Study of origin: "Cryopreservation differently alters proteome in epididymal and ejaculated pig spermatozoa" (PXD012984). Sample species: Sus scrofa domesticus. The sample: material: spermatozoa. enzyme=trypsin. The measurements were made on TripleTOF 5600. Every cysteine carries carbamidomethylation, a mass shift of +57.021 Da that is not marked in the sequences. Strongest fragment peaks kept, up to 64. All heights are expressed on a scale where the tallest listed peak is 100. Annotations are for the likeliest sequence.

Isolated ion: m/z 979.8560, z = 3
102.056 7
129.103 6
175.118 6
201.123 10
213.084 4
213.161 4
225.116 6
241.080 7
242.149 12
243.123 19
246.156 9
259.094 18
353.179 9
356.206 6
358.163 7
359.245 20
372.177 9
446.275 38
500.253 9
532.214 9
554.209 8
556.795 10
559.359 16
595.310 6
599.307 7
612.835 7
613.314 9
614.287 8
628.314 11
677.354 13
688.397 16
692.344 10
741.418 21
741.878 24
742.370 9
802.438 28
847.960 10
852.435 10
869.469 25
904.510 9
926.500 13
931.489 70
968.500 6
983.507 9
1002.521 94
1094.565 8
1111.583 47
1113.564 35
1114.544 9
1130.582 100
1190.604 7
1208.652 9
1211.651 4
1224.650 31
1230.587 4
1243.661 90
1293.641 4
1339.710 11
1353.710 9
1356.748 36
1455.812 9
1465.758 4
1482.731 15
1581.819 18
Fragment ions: 175.118 y1, 246.156 y2, 359.245 y3, 446.275 y4, 559.359 y5, 688.397 y6, 802.438 y7, 931.489 y8, 1002.521 y9, 1130.582 y10, 1243.661 y11, 1356.748 y12, 1455.812 y13, 741.418 b6, 869.469 b7, 926.500 b8, 983.507 b9, 1111.583 b10, 1224.650 b11, 612.835 b11²⁺, 1353.710 b12, 677.354 b12²⁺, 1482.731 b13, 741.878 b13²⁺, 1581.819 b14, 847.960 b15²⁺, 904.510 b16²⁺, 1113.564 y10-NH3, 556.795 y10-H2O²⁺, 1339.710 y12-NH3, 852.435 b7-NH3, 1094.565 b10-NH3, 201.123 int LS, 213.161 int VI, 242.149 int QL, 259.094 int EE, 358.163 int EEV, 372.177 int LEE, 102.056 immonium E
Leading candidate: KLEEQLQGGQIEEVILQAENELSLAR (99%)
Precursor mass error: +0.2 ppm
Explained intensity: 83%
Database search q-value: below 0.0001
Residues whose order the peaks leave open: K1-L6